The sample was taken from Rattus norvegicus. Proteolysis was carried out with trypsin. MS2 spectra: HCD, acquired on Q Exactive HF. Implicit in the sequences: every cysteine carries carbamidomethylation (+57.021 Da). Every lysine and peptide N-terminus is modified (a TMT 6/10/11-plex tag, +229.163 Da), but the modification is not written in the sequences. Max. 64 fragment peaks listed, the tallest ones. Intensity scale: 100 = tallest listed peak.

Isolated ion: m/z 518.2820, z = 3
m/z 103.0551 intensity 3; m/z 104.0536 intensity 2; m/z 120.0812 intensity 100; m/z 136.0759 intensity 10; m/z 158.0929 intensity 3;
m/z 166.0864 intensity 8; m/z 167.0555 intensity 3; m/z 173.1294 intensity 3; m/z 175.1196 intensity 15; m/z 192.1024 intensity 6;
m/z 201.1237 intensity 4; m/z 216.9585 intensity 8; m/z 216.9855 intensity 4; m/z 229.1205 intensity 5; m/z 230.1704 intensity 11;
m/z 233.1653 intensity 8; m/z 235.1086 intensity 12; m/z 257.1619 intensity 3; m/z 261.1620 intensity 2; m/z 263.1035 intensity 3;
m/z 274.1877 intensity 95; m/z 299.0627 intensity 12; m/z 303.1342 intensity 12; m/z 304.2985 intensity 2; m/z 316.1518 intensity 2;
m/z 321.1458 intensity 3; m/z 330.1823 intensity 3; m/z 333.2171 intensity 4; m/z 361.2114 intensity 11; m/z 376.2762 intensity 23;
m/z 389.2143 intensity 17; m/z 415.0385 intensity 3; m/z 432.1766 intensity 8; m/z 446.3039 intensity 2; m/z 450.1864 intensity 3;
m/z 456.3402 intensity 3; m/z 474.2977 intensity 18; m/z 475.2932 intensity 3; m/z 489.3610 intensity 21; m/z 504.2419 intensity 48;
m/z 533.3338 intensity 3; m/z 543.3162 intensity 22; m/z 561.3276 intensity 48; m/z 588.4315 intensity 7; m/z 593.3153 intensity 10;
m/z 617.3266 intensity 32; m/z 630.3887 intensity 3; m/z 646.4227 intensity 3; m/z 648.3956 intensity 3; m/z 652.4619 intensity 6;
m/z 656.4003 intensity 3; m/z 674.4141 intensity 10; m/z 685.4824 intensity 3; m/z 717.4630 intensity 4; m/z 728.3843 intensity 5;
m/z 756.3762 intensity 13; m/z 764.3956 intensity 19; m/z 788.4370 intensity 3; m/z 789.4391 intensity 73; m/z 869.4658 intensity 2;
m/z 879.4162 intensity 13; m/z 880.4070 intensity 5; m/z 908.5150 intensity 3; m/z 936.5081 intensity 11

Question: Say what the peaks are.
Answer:
175.1196  y1 +R
274.1877  y2 +V
389.2143  y3 +D
504.2419  y4 +D
617.3266  y5 +L
764.3956  y6 +F
879.4162  y7 +D
361.2114  b1 +M
474.2977  b2 +L
561.3276  b3 +S
674.4141  b4 +L
789.4391  b5 +D
936.5081  b6 +F
158.0929  y1-NH3
257.1619  y2-NH3
543.3162  b3-H2O
656.4003  b4-H2O
333.2171  a1
446.3039  a2
533.3338  a3
908.5150  a6
173.1294  int. LS-CO
201.1237  int. LS
229.1205  int. LD
233.1653  int. FL-CO
235.1086  int. DF-CO
261.1620  int. FL
263.1035  int. DF
316.1518  int. SLD
104.0536  imm. M
120.0812  imm. F
230.1704  cleaved tag

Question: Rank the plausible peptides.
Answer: MLSLDFLDDVR
Conf.: confident, 99%

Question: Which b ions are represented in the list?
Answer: b1, b2, b3, b4, b5 and b6.